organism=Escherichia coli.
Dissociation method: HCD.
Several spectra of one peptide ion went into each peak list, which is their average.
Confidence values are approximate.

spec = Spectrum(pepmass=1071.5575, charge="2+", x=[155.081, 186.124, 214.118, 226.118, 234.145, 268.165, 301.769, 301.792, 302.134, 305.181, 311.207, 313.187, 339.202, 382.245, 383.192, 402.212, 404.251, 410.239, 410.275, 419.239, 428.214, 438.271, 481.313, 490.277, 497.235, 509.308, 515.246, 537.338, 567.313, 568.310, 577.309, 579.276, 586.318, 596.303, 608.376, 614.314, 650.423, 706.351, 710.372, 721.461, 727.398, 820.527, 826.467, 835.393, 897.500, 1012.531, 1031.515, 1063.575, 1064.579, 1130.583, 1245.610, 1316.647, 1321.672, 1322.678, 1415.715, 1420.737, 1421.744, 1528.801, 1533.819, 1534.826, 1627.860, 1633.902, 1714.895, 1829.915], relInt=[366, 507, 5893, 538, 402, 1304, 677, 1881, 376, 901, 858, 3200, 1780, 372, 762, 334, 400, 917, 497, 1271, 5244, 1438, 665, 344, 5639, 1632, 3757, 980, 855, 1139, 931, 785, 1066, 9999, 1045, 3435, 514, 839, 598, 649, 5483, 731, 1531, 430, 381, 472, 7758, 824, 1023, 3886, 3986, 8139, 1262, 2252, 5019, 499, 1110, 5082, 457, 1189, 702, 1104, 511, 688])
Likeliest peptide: [+57.0215]-VGVDSVLVADVPVEESAPFR
ID confidence: 0.99
Other possibilities: none
Explained intensity: 73%
Bond coverage: 15 of 19
Species: Escherichia coli
Order taken from the database: V1-G2, P12-V13, P18-R20
Ion assignments:
a2: 186.124
b2: 214.118
internal VDS: 302.134
b3: 313.187
internal ADVP: 383.192
y3-NH3: 402.212
y3: 419.239
b4: 428.214
y4: 490.277
b5-H2O: 497.235
b5: 515.246
y5: 577.309
a6: 586.318
b6-H2O: 596.303
b6: 614.314
y6: 706.351
b7: 727.398
b8: 826.467
y7: 835.393
b9: 897.500
b10: 1012.531
y9: 1031.515
y10: 1130.583
y11: 1245.610
y12: 1316.647
y13: 1415.715
y14: 1528.801
y15: 1627.860
y16: 1714.895
y17: 1829.915